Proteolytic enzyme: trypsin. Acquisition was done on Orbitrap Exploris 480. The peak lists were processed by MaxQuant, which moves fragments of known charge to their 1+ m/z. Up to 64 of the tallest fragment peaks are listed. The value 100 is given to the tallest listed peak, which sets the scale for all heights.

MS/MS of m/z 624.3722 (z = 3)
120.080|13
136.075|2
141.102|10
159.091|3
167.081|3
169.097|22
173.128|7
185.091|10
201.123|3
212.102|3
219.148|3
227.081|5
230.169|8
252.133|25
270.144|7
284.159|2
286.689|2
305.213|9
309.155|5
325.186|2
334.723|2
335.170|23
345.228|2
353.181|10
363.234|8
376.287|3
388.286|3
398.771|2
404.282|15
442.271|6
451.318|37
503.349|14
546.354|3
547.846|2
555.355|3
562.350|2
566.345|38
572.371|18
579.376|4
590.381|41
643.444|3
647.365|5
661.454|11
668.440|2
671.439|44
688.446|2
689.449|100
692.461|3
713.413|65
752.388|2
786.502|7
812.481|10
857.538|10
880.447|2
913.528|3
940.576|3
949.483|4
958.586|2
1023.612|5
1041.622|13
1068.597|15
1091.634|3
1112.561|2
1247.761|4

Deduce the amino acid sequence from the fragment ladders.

The precursor at m/z 624.3722 with charge 3+ has a neutral mass of 1870.095 Da.

The y series goes from the C-terminus, and its starting value is water plus a proton (19.018):
y1 451.318: +432.300 = K(+304.21)
y2 566.345: +115.027 = D
y3 713.413: +147.068 = F
y4 812.481: +99.068 = V
y5 913.528: +101.047 = T
From the last y ion to the intact peptide (MH+): 957.57 = an unresolved gap

The b series goes from the N-terminus, and its starting value is a proton (1.007):
b1 404.282: +403.275 = V with the terminal +304.21
b2 503.349: +99.067 = V
b3 590.381: +87.032 = S
b4 689.449: +99.068 = V
b5 786.502: +97.053 = P
b6 857.538: +71.036 = A
b7 958.586: +101.048 = T

Peptide: (+304.21)-VVSVPATTVFDK(+304.21) | calculated mass: 1870.106 Da.

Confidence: 90%
Fragment ions: b4 = 689.449; y3 = 713.413; b4-18 = 671.439; b3 = 590.381; y2 = 566.345; y1 = 451.318; int. PAT-18 = 252.133; int. PA = 169.097; b3-18 = 572.371; b1 = 404.282; b2 = 503.349; imm(F) = 120.080; b8-18 = 1041.622; a4 = 661.454; int. PA-28 = 141.102; b6 = 857.538; y4 = 812.481; whole tag = 305.213; b5 = 786.502; int. TV-28 = 173.128; int. PAT = 270.144; b7-18 = 940.576; a1 = 376.287; y5 = 913.528; int. TV = 201.123; b7 = 958.586; int. SVP = 284.159